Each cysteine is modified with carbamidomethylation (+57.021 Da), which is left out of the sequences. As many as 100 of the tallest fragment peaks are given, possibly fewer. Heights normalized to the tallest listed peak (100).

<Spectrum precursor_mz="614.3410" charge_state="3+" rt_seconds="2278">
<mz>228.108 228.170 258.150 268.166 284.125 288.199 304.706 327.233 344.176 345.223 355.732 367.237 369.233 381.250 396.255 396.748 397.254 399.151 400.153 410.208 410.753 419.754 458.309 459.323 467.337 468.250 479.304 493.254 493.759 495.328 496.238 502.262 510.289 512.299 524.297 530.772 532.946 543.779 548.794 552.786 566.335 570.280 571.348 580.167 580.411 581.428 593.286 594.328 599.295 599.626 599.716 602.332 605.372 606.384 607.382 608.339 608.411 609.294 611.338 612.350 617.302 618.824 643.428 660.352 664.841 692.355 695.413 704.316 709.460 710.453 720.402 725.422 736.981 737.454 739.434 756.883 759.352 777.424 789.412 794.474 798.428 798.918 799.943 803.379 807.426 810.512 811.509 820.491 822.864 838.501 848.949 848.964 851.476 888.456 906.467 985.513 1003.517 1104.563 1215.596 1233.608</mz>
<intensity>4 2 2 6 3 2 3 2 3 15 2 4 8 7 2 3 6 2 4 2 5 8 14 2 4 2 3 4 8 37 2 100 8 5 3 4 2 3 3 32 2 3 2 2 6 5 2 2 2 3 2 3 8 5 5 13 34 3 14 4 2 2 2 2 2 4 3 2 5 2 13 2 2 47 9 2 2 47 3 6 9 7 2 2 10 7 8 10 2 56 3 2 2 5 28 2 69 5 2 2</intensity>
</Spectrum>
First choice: KVPAVIETPEGDFIGIR (prob. 0.99)
Mods: none
Elemental formula: C84H137N21O25
Precursor mass error: -4.5 ppm
Intensity explained: 78%
Neutral mass: 1840.001 Da
Fragment annotation:
y9²⁺ 502.26
y9 1003.52
b8 838.50
y7 777.42
b7 737.45
b5 495.33
b6 608.41
y10²⁺ 552.79
y8 906.47
y3 345.22
internal PAVIET 611.34
y4 458.31
prec-H2O³⁺ 608.34
y6 720.40
y15²⁺ 807.43
b8-H2O 820.49
y15-H2O²⁺ 798.43
b7²⁺ 369.23
b8²⁺ 419.75
internal PAVIE 510.29
y5 605.37
y15-NH3²⁺ 798.92
internal PAVI 381.25
internal VPA 268.17
y10 1104.56
b8-H2O²⁺ 410.75
a7 709.46
y8-H2O 888.46
y9-H2O²⁺ 493.25
b13²⁺ 692.36
b6²⁺ 304.71
internal PEG 284.13
y10-H2O²⁺ 543.78
y12-H2O²⁺ 664.84
y11 1233.61
internal PEGD 399.15
y9-H2O 985.51
b4 396.26
y11²⁺ 617.30
y11-H2O 1215.60
b12²⁺ 618.82
b2 228.17
y2 288.20

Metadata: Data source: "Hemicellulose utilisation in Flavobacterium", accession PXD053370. The origin of the sample is Flavobacterium sp. F52. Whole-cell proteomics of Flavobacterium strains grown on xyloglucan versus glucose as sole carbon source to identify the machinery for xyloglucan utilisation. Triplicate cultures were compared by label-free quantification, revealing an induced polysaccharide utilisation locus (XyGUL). Conditions of this sample: material: whole cells; medium: minimal A medium with glucose. The protease used was trypsin. Acquired on Orbitrap Fusion.